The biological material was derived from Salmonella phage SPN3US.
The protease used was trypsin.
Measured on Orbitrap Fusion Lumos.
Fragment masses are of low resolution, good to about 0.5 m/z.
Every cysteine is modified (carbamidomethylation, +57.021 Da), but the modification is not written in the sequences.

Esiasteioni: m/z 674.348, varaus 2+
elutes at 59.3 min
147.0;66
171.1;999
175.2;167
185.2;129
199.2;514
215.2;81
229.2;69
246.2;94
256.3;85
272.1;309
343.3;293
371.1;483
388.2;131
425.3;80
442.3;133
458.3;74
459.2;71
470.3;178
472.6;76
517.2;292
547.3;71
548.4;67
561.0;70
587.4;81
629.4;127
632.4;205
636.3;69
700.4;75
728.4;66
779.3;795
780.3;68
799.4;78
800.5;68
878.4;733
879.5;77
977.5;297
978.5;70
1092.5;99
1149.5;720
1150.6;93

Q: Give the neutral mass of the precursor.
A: The value is 1346.681 Da, the product of (m/z − 1.00728) and 2.

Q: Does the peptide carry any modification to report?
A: Negative.

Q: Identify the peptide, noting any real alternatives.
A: VVGDVVFDEAAAR, 0.98

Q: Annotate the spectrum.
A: y1 175.2 | y2 246.2 | y4 388.2 | y5 517.2 | y6 632.4 | y7 779.3 | y8 878.4 | y9 977.5 | y10 1092.5 | y11 1149.5 | b2 199.2 | b3 256.3 | b4 371.1 | b5 470.3 | y2-17 229.2 | a2 171.1 | a4 343.3 | a5 442.3 | y7 iso1 780.3 | y8 iso1 879.5 | y9 iso1 978.5 | y11 iso1 1150.6

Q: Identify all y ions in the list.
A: y1, y2, y4, y5, y6, y7, y8, y9, y10 and y11.

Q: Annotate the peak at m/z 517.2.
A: mz=517.2; ion=y5; description=the last 5 residues (EAAAR), charge 1+

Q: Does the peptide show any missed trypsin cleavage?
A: Missed sites: 0.